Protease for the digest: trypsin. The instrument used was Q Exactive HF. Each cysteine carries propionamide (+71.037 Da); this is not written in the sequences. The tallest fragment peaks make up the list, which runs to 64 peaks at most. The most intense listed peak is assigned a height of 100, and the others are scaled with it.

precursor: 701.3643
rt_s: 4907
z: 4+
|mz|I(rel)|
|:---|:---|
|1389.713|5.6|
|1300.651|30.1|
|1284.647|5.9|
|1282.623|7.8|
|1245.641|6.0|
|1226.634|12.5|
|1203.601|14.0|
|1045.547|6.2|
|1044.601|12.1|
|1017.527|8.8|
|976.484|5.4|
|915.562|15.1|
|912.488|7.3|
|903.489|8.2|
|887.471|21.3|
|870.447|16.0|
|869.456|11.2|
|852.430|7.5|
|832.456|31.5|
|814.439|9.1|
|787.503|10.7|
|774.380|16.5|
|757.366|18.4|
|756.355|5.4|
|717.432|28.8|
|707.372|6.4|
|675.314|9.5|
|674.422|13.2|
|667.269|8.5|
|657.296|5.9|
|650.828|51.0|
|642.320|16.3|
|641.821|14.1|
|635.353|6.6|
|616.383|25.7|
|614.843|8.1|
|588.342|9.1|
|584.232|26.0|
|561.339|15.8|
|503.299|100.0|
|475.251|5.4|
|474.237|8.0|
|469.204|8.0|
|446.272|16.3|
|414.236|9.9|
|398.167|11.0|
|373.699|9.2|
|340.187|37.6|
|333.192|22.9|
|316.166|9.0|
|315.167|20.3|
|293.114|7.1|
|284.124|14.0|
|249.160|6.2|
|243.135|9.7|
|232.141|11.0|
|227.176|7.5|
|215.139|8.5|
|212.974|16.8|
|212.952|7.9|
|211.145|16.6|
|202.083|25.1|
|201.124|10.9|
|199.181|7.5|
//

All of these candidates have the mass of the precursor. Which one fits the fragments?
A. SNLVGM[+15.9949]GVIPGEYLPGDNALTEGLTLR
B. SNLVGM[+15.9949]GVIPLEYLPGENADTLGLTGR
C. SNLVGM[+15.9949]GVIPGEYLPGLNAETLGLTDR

B; SNLVGM[+15.9949]GVIPLEYLPGENADTLGLTGR. How many b and y ions match? 6 for A, 21 for B and 6 for C.

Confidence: confident, 99%
Assignments: {"232.14": "y2", "333.19": "y3", "446.27": "y4", "503.30": "y5", "616.38": "y6", "717.43": "y7", "832.46": "y8", "903.49": "y9", "1017.53": "y10", "1203.60": "y12", "1300.65": "y13", "650.83": "y13++", "707.37": "y14++", "202.08": "b2", "315.17": "b3", "414.24": "b4", "675.31": "b7", "774.38": "b8", "887.47": "b9", "1226.63": "b12", "1389.71": "b13", "316.17": "y3-NH3", "814.44": "y8-H2O", "641.82": "y13-H2O++", "642.32": "y13-NH3++", "657.30": "b7-H2O", "757.37": "b8-NH3", "869.46": "b9-H2O", "870.45": "b9-NH3", "211.15": "int IP", "215.14": "int TL", "243.14": "int LE", "284.12": "int PGE", "293.11": "int EY", "340.19": "int PLE", "398.17": "int PGEN", "469.20": "int PGENA", "584.23": "int PGENAD"}